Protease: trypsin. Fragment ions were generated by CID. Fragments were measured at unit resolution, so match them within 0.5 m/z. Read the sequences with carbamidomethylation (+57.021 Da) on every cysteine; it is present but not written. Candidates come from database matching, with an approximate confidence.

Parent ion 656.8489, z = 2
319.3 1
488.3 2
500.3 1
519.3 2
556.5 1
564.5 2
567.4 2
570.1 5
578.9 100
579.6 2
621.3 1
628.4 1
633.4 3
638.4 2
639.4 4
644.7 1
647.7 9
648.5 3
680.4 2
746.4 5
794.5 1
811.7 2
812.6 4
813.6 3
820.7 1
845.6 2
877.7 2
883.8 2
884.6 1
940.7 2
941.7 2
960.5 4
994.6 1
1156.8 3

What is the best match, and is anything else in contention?
GVPVDVINTVHY
Certainty: confident, 99%

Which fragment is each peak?
y4 519.3, y5 633.4, y6 746.4, y8 960.5, y10 1156.8, y10²⁺ 578.9, b6 567.4, b7 680.4, b8 794.5, b10 994.6, precursor-H2O²⁺ 647.7

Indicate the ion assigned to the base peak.
m/z 578.9, ion y10²⁺, the last 10 residues (PVDVINTVHY), charge 2+.

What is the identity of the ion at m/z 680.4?
m/z 680.4 is labelled b7, which refers to the first 7 residues (GVPVDVI), charge 1+.

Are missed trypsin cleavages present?
Count: 0.